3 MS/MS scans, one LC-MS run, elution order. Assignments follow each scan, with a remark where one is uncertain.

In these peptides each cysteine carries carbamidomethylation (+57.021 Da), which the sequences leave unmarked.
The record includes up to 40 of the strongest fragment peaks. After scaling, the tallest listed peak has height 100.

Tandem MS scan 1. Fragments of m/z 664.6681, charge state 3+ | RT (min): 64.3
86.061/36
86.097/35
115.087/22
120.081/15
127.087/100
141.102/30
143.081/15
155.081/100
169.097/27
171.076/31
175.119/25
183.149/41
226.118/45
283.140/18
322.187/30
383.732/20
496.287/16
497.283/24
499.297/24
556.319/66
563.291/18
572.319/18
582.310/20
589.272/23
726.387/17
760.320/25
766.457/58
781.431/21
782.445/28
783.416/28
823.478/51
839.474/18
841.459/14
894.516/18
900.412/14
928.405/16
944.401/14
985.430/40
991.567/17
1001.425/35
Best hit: SGDRGETGP[Oxidation]AGPAGPIGPVGAR [35%]
Marked peaks: 86.097 = imm. L/I, 175.119 = y1, 226.118 = internal-AGP, 283.140 = internal-GPAG, 383.732 = y8^2, 496.287 = y11^2, 499.297 = y5, 556.319 = y6, 760.320 = b8, 766.457 = y8, 823.478 = y9, 894.516 = y10, 944.401 = b10, 991.567 = y11, 1001.425 = b11

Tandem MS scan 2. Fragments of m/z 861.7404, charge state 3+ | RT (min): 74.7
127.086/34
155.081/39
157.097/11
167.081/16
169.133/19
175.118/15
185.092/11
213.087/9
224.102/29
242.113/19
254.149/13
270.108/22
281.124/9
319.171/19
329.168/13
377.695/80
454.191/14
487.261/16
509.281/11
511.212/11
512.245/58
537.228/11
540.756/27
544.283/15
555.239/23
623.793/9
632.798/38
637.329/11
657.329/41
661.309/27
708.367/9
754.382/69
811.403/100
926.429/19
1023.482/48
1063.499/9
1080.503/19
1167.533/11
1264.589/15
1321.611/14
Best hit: GEN[Deamidated]GPVGPTGPVGSAGPSGPN[Deamidated]GPPGPAGSR [55%]
Marked peaks: 175.118 = y1, 319.171 = y3, 487.261 = y5, 537.228 = b6-18, 544.283 = y6, 555.239 = b6, 1063.499 = b12

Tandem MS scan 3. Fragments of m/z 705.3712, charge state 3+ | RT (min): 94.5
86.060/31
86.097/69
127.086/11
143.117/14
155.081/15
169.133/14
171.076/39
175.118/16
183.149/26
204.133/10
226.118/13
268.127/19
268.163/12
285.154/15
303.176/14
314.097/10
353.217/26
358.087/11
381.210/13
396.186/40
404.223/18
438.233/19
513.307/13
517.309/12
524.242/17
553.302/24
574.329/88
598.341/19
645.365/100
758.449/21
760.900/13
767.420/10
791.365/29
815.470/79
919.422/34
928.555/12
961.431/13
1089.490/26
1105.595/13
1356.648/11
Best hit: GSPGPQGPP[Oxidation]GAP[Oxidation]GPLGIAGITGAR [65%]
Marked peaks: 86.097 = imm. L/I, 127.086 = internal-PG-28, 155.081 = internal-PG, 171.076 = internal-P[Oxidation]G, 175.118 = y1, 226.118 = internal-PQ, 268.127 = internal-GPP[Oxidation], 268.163 = internal-GPL, 303.176 = y3, 381.210 = internal-P[Oxidation]GPL, 396.186 = b5, 404.223 = y4, 438.233 = internal-P[Oxidation]GPLG, 513.307 = y11^2, 517.309 = y5, 524.242 = b6, 574.329 = y6, 598.341 = y13^2, 645.365 = y7, 758.449 = y8, 767.420 = y17^2, 791.365 = b9, 815.470 = y9, 919.422 = b11, 928.555 = y10, 1089.490 = b13, 1356.648 = b16

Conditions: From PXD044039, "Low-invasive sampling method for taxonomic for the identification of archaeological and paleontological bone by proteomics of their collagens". Recorded for this sample: material: bone. The proteins had been digested by trypsin. Instrument | Q Exactive Plus.